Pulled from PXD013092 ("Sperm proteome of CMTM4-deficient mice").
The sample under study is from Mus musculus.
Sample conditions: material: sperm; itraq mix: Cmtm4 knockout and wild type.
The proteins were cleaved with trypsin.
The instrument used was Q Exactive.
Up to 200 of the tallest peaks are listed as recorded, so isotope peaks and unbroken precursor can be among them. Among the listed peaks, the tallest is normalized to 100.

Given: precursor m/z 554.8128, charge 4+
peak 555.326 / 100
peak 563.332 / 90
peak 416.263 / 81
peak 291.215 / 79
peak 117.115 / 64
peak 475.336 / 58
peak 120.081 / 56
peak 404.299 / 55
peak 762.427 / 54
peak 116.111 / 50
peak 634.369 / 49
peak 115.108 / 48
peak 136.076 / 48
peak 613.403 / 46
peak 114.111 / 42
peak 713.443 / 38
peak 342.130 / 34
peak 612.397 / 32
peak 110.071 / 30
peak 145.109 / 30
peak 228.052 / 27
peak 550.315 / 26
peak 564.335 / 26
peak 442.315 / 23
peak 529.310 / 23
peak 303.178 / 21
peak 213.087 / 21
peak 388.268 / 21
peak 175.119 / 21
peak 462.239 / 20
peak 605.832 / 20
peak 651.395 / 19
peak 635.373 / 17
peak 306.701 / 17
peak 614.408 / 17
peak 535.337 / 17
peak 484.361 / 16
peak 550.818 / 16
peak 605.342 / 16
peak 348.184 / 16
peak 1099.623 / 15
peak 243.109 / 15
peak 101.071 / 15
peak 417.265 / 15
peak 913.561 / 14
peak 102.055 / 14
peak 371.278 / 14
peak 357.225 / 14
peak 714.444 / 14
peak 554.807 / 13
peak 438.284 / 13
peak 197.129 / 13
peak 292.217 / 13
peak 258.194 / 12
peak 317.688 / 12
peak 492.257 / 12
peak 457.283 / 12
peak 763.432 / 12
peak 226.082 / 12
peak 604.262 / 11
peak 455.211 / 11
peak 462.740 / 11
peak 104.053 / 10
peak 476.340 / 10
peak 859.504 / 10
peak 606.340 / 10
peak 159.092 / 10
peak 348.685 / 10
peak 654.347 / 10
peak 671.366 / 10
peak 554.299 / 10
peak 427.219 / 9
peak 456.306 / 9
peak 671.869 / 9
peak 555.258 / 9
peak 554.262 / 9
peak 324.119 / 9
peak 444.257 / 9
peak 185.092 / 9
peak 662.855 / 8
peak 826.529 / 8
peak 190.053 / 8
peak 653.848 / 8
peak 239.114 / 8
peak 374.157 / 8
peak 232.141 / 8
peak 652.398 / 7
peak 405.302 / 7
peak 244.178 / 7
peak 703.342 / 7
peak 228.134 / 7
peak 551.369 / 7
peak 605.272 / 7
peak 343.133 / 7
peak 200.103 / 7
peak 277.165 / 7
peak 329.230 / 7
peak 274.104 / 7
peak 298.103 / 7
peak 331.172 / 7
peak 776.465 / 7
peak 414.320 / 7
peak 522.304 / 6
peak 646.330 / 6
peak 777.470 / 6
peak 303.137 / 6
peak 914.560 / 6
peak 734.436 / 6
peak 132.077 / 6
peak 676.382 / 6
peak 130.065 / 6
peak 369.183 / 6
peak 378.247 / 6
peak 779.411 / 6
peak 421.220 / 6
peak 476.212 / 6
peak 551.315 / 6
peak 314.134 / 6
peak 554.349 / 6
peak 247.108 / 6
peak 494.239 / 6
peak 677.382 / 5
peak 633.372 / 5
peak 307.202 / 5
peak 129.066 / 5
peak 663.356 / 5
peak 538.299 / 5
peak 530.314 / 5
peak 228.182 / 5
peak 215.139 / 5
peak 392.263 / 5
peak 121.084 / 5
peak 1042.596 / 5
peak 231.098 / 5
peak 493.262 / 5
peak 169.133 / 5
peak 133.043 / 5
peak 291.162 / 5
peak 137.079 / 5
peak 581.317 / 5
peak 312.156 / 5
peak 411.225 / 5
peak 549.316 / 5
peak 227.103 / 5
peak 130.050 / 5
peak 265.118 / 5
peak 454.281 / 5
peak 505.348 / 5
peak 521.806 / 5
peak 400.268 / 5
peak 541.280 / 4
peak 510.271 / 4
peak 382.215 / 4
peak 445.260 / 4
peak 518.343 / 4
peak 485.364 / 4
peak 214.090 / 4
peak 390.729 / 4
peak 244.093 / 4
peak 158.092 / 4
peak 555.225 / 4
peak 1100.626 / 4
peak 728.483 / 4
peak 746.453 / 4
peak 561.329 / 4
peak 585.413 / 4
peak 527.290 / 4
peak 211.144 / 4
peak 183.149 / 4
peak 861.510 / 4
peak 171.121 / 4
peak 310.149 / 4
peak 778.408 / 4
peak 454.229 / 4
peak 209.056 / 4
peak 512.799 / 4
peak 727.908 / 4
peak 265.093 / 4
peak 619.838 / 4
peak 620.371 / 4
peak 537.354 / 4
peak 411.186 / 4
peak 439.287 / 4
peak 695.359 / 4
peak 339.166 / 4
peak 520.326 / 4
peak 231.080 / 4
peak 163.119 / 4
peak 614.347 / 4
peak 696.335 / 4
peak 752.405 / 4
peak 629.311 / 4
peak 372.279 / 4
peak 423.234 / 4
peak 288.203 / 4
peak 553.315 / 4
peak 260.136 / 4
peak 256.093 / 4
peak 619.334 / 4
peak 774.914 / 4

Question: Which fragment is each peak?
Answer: y1 at 291.215 | y2 at 404.299 | y3 at 475.336 | y4 at 612.397 | y4++ at 306.701 | y5 at 713.443 | y5++ at 357.225 | y6 at 826.529 | y7 at 913.561 | y7++ at 457.283 | y8 at 1042.596 | y8++ at 521.806 | y9 at 1099.623 | y9++ at 550.315 | y10++ at 614.347 | y11++ at 671.366 | y12++ at 727.908 | b1 at 232.141 | b2 at 303.178 | b3 at 416.263 | b4 at 563.332 | b5 at 634.369 | b6 at 762.427 | y8-H2O++ at 512.799 | y10-H2O++ at 605.342 | y10-NH3++ at 605.832 | y11-NH3++ at 662.855 | a3 at 388.268 | a4 at 535.337 | a6 at 734.436 | IT-H2O internal at 197.129 | AQ internal at 200.103 | IT internal at 215.139 | IN internal at 228.134 | TH internal at 239.114 | NQ internal at 243.109 | GES-H2O internal at 256.093 | GES internal at 274.104 | THA internal at 310.149 | ITHA internal at 423.234 | imm(Q) at 101.071 | imm(E) at 102.055 | imm(H) at 110.071 | imm(F) at 120.081 | whole tag at 145.109 | tag reporter at 114.111 | tag reporter at 115.108 | tag reporter at 116.111 | tag reporter at 117.115 | imm(F) iso1 at 121.084 | y1 iso1 at 292.217 | y4++ iso1 at 307.202 | y2 iso1 at 405.302 | b3 iso1 at 417.265 | y3 iso1 at 476.340 | y9++ iso1 at 550.818 | y9++ iso2 at 551.315 | b4 iso1 at 564.335 | b5 iso1 at 635.373 | y11-NH3++ iso1 at 663.356 | y11++ iso1 at 671.869 | y5 iso1 at 714.444 | b6 iso1 at 763.432 | y7 iso1 at 914.560 | y9 iso1 at 1100.626

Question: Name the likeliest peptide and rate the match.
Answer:
  (itraq4)-SALFAQINQGESITHALK(itraq4), probability 0.99